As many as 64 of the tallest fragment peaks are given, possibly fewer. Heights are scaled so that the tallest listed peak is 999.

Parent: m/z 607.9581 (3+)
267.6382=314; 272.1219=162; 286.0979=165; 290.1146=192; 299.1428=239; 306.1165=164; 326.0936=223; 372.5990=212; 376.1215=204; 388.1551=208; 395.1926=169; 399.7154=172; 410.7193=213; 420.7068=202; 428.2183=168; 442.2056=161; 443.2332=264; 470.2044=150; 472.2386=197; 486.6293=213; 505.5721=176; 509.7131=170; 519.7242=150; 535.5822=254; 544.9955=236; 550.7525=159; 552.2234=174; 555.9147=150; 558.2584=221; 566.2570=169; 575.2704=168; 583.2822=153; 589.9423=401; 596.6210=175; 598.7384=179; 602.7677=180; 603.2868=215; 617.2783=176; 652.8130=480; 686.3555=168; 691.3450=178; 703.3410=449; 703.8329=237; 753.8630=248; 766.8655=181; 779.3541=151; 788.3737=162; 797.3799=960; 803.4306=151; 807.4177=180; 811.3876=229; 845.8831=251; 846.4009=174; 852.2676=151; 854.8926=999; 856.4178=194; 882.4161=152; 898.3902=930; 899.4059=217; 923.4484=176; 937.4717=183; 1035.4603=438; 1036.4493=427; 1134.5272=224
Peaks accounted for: 470.2044 = y3 | 583.2822 = y4 | 898.3902 = y7 | 1035.4603 = y8 | 1134.5272 = y9 | 603.2868 = y10^2 | 652.8130 = y11^2 | 703.3410 = y12^2 | 753.8630 = y13^2 | 797.3799 = y14^2 | 854.8926 = y15^2 | 290.1146 = y2-NH3 | 566.2570 = y4-NH3 | 509.7131 = y8-NH3^2 | 788.3737 = y14-H2O^2 | 845.8831 = y15-H2O^2
Candidate: LDSTTVAVHGEEIYC(cam)K
Estimated probability: 99%
PTMs: carbamidomethylation on C15
Elemental formula: C78H124N20O28S
Theoretical neutral mass: 1820.8615 Da
Intensity explained: 39%
Protein: Cysteine and glycine-rich protein 1 (CSRP1, P21291)
Position in protein: 44-59
Species: Homo sapiens
Neutral mass: 1820.852 Da
Cleavage: one end was not made by the enzyme

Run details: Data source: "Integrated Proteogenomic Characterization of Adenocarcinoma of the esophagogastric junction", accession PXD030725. Source species: Homo sapiens. Recorded for this sample: material: esophagogastric junction tissue. For digestion, trypsin was used. The data come from autoflex.